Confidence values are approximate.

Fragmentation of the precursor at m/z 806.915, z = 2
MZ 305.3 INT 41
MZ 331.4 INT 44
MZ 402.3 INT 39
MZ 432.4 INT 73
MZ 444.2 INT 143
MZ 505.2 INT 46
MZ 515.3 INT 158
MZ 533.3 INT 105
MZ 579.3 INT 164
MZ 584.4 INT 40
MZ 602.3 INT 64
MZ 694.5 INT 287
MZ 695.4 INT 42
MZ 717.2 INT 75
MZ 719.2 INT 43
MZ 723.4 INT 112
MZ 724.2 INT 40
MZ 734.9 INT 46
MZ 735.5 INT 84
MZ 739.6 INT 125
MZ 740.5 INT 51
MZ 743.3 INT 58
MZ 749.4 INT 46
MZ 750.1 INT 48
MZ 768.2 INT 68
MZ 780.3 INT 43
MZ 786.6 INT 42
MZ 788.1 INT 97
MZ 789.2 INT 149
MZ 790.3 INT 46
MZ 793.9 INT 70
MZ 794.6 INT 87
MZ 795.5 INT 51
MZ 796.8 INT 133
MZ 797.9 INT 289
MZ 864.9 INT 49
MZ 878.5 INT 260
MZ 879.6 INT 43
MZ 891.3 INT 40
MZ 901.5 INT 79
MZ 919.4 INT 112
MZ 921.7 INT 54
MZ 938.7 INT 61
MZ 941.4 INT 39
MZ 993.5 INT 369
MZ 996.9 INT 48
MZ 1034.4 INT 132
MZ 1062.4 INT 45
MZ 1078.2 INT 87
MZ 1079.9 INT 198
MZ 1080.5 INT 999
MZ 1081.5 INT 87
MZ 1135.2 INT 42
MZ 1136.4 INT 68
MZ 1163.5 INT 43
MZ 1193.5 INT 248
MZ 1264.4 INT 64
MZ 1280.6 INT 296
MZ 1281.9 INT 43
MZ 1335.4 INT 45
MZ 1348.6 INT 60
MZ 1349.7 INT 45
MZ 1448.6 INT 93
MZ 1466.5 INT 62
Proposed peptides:
- FGGASISDAIDFTAIK | confident, 99%
Modified residues: none | Chemical formula: C73H113N17O24 | Bonds covered: 8 of 15 | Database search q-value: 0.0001 | Measured neutral mass: 1611.815 Da
Assignments:
* 305.3 = a4
* 402.3 = b5-H2O
* 432.4 = y4
* 505.2 = a6
* 515.3 = b6-H2O
* 533.3 = b6
* 579.3 = y5
* 602.3 = b7-H2O
* 694.5 = y6
* 695.4 = y6 13C
* 717.2 = b8-H2O
* 797.9 = parent-H2O²⁺
* 878.5 = y8
* 879.6 = y8 13C
* 901.5 = b10-H2O
* 919.4 = b10
* 993.5 = y9
* 1034.4 = b11
* 1062.4 = y10-H2O
* 1080.5 = y10
* 1081.5 = y10 13C
* 1163.5 = b12-H2O
* 1193.5 = y11
* 1280.6 = y12
* 1448.6 = b15-H2O

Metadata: The study's record names Bathymodiolus thermophilus and Bathymodiolus azoricus. Recorded for this sample: material: gill tissue. Proteolysis was carried out with trypsin. Fragment tolerance: 0.5 m/z.